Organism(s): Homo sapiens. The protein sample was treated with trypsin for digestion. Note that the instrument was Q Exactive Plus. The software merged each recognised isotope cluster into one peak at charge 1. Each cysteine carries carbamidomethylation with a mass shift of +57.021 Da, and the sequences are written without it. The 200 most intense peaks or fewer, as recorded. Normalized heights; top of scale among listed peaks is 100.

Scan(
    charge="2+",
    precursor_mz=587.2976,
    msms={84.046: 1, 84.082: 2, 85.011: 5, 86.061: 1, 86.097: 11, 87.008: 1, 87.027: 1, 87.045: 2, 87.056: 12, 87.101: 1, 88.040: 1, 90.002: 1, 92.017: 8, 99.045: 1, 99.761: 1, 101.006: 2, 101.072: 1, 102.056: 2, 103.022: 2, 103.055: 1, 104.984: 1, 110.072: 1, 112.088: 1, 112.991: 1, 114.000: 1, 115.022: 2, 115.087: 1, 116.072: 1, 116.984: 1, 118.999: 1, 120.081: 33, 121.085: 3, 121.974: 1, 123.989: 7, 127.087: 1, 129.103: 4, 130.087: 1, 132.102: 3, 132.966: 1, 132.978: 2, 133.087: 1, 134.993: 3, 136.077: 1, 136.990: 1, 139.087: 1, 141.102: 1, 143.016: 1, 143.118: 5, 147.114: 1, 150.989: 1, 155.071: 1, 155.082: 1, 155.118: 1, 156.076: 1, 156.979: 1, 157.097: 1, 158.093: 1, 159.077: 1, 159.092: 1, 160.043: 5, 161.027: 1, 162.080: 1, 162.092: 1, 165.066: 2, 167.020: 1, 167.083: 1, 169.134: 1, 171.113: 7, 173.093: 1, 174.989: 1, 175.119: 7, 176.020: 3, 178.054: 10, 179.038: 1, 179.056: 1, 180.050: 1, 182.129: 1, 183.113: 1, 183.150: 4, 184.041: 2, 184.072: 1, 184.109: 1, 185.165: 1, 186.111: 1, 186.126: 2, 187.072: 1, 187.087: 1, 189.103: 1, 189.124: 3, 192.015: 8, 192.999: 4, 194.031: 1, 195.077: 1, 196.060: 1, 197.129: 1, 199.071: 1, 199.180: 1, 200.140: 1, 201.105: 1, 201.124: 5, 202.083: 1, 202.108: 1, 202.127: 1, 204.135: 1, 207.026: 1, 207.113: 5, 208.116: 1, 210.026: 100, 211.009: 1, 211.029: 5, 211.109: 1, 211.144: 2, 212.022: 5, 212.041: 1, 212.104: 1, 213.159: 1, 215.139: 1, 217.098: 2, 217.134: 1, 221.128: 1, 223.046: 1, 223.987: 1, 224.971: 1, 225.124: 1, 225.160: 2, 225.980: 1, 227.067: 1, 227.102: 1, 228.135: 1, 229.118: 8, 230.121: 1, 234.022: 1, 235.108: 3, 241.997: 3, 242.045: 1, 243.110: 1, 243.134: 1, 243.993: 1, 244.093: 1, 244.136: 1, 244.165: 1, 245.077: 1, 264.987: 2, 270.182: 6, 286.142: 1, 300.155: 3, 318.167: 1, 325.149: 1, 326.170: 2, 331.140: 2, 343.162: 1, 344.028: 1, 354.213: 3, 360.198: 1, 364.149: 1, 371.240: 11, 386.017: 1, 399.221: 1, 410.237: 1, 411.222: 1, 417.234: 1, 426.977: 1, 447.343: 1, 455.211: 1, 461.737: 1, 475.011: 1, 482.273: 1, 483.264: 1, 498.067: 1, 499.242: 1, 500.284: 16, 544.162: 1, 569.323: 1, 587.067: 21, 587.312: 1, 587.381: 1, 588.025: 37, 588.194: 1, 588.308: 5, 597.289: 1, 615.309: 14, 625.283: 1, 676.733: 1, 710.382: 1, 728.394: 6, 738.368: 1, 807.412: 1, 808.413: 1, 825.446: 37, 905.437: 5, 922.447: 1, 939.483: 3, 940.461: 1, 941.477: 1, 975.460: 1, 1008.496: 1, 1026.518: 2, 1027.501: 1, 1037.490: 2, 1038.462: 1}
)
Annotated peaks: [(175.119, "y1"), (371.240, "y3"), (500.284, "y4"), (615.309, "y5"), (728.394, "y6"), (825.446, "y7"), (939.483, "y8"), (1026.518, "y9"), (235.108, "b2"), (158.093, "y1-NH3"), (354.213, "y3-NH3"), (482.273, "y4-H2O"), (710.382, "y6-H2O"), (808.413, "y7-NH3"), (461.737, "y8-NH3²⁺"), (217.098, "b2-H2O"), (331.140, "b3-H2O"), (207.113, "a2"), (326.170, "PLD internal"), (455.211, "PLDE internal"), (84.046, "imm(E-H2O)"), (86.097, "imm(L/I)"), (87.056, "imm(N)"), (88.040, "imm(D)"), (102.056, "imm(E)"), (112.088, "imm(R-NH3)"), (120.081, "imm(F)"), (121.085, "imm(F) isotope"), (208.116, "a2 isotope")]
Likeliest peptide: FSNPLDEPVR - 0.99
Calculated mass: 1172.5826 Da | Mass error: -1.7 ppm | Share of listed intensity explained: 32% | Bond coverage: 8 of 9 | Protein: Protein-glutamine gamma-glutamyltransferase E (TGM3, Q08188) | Species: Homo sapiens | Measured neutral mass: 1172.581 Da | Cleavage: one end was not made by the enzyme